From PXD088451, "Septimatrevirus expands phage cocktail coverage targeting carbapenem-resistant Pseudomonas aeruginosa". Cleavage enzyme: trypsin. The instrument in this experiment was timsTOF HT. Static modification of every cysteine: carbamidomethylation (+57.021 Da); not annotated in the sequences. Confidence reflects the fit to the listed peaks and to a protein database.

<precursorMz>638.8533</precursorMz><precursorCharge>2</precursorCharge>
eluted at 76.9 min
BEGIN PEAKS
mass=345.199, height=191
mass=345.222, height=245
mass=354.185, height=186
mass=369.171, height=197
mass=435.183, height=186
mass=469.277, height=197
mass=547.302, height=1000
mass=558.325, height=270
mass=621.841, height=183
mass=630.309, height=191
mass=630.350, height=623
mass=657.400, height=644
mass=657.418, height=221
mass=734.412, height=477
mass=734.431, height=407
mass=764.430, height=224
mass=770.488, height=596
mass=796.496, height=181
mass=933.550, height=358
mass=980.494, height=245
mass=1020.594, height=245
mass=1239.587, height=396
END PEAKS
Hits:
* DDIYLVNVIGR - 0.99
PTMs: none
Molecular formula: C57H93N15O18
Monoisotopic mass: 1275.6823 Da
Mass error: +7.6 ppm
Explained intensity: 28%
Bond coverage: 5 of 10
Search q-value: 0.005
Observed mass: 1275.692 Da
Peaks accounted for:
  345.222 y_3
  558.325 y_5
  657.400 y_6
  770.488 y_7
  933.550 y_8